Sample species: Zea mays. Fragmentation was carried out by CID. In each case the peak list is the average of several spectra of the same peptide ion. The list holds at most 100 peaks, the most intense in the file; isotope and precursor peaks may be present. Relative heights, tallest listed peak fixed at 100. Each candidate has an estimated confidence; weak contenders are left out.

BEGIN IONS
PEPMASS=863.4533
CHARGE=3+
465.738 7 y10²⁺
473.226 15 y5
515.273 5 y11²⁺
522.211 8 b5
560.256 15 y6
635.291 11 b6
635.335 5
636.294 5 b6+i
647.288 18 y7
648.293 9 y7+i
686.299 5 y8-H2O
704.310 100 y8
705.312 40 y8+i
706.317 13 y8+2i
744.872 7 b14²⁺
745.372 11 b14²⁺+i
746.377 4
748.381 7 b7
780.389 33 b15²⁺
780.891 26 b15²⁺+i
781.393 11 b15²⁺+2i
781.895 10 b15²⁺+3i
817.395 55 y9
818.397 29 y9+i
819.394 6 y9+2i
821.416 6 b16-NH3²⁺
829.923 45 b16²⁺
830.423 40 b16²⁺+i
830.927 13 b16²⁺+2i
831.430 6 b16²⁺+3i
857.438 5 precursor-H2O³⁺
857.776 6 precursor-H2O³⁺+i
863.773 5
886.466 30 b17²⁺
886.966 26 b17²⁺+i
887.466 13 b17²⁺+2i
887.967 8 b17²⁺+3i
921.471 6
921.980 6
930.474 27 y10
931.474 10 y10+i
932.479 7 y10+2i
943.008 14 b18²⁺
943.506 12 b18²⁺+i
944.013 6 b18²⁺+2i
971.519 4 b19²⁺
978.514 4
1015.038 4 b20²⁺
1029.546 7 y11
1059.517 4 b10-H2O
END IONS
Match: SAAEYLIDTLKDPAAVILGSSPGDGK
How sure: 0.90
Modifications: none; Molecular formula: C114H186N28O40; Monoisotopic mass: 2587.3381 Da; Share of listed intensity explained: 96%; Cleavages seen: 11 of 25